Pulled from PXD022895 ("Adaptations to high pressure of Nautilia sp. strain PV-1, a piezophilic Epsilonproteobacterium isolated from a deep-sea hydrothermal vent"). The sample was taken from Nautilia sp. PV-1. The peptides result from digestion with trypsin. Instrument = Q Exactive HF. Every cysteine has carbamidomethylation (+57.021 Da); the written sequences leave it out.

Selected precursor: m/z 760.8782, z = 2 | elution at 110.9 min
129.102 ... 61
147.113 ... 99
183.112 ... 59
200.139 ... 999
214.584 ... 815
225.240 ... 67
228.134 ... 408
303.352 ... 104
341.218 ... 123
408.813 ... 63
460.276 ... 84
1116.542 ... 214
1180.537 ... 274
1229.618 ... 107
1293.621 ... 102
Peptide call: NIISEM(+15.99)DEIEALK [90%]
Theoretical neutral mass: 1519.7440 Da | Precursor error: -1.4 ppm | Share of listed intensity explained: 69% | Backbone bonds with an ion: 4 of 12 | Observed mass: 1519.742 Da
Explained peaks:
129.102,y1-H2O
147.113,y1
200.139,a2
228.134,b2
341.218,b3
460.276,y4
1116.542,y10-CH4SO
1180.537,y10
1229.618,y11-CH4SO
1293.621,y11